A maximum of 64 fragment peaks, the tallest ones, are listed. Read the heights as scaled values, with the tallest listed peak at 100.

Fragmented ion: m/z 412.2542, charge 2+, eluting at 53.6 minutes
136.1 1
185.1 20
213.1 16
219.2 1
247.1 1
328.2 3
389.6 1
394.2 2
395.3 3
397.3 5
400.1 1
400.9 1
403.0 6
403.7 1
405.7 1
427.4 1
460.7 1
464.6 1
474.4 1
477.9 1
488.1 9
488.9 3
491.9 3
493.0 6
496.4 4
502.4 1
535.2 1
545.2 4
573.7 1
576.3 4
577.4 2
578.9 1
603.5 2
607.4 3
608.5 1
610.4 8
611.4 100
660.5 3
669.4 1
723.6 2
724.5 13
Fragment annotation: {"y3": 397.3, "y4": 496.4, "y5": 611.4, "y6": 724.5, "b2": 213.1, "b3": 328.2, "a2": 185.1}
Sequence: VLDVIEK(+8) 0.99
Precursor mass error: -0.5 ppm; Cleavages seen: 4 of 6; Organism: Staphylococcus aureus; Neutral mass: 822.494 Da; Order not fixed by the main ion series: I5-K7

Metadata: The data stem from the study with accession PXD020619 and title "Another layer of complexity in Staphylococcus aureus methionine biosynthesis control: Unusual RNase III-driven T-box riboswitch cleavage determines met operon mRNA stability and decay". The biological material was derived from Staphylococcus aureus subsp. aureus str. Newman. Proteolysis: trypsin. How were the ions fragmented? By CID. Expect fragment mass errors of up to 0.5 m/z.